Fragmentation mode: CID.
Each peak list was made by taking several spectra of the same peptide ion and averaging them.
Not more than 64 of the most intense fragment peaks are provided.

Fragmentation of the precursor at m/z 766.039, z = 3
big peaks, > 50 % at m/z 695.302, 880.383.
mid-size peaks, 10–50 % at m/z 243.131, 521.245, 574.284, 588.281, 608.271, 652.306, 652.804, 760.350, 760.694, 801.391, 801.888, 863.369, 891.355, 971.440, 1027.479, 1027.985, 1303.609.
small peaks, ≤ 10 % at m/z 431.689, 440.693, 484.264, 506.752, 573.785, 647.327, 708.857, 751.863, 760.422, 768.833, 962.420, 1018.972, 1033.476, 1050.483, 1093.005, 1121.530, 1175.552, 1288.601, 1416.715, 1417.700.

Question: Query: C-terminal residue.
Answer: Arginine [R].

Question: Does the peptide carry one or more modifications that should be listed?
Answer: Modifications to report: none.

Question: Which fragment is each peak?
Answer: 521.245 y4, 608.271 y5, 695.302 y6, 880.383 y8, 440.693 y8++, 1050.483 y10, 1121.530 y11, 768.833 y14++, 1027.479 y18++, 243.131 b2, 484.264 b4, 647.327 b5, 760.422 b6, 506.752 b8++, 1175.552 b9, 588.281 b9++, 1303.609 b11, 652.306 b11++, 1416.715 b12, 708.857 b12++, 801.391 b14++, 863.369 y8-NH3, 431.689 y8-H2O++, 1033.476 y10-NH3, 962.420 y17-NH3++, 1018.972 y18-NH3++, 760.350 p-NH3+++, 760.694 p-NH3+++ isotope, 1027.985 y18++ isotope, 1417.700 b12 isotope

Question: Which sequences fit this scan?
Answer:
1. LEIQYLHDYAGINASSTMNR | 99%

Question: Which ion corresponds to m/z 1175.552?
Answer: The peak at m/z 1175.552 is the ion b9, which here means the first 9 residues (LEIQYLHDY), charge 1+.

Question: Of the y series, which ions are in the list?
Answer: y4, y5, y6, y8, y10, y11, y14 and y18.